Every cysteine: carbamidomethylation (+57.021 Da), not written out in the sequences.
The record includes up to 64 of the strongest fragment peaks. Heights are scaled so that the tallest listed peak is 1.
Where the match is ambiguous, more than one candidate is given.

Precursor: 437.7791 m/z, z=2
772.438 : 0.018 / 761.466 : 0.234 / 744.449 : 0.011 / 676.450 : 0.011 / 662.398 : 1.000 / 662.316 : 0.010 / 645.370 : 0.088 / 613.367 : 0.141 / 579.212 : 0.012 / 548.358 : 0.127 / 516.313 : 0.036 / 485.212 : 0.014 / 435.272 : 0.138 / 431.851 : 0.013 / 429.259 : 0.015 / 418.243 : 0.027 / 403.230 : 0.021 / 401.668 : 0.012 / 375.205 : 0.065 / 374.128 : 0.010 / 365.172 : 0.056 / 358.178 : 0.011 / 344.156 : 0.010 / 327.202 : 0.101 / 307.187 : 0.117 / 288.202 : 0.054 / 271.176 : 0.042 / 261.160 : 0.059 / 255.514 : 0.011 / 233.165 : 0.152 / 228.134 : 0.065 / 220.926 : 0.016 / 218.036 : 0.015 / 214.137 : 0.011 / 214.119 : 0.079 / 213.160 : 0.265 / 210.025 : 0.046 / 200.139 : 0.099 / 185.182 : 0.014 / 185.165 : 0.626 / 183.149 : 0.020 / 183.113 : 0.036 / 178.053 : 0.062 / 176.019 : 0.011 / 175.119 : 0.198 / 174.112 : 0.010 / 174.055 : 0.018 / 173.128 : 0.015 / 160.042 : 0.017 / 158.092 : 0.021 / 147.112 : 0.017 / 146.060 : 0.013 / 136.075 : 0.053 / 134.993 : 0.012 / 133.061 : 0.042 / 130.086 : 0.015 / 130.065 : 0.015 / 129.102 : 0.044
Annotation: y1-NH3 158.092; y1 175.119; a2 185.165; NL-CO internal 200.139; b2 213.160; VN internal 214.119; NL internal 228.134; LF-CO internal 233.165; LF internal 261.160; y2-NH3 271.176; y2 288.202; b3 327.202; NLF internal 375.205; y3-NH3 418.243; y3 435.272; y4 548.358; y5-NH3 645.370; y5 662.398; y6 761.466
Best match: IVNLFLR
How sure: confident, 99%
Modifications: none
Formula: C42H71N11O9
Precursor mass error: +0.0 ppm
Share of listed intensity explained: 77%
Cleavages seen: 6 of 6
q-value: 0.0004
Neutral mass: 873.544 Da
Order not shown by the fragments: none

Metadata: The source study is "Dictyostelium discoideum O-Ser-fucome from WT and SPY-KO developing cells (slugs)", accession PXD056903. The sample is from Dictyostelium discoideum. Anti-FOS antibody bead immunoprecipitation from CHAPS lysate, elution with methylfucoside in urea, reduction, alkylation, LysC/trypsin digestion, C18 cleanup; nanoLC 75 min gradient, Q Exactive Plus, stepped HCD, top 20. Conditions of this sample: strain: AX3; genotype: wild type; treatment: immunoprecipitation with anti-O-Ser-fucose antibody; extract: anti-FOS immunoprecipitate. Digestion was done with trypsin. How were the spectra acquired? On Q Exactive Plus, using HCD.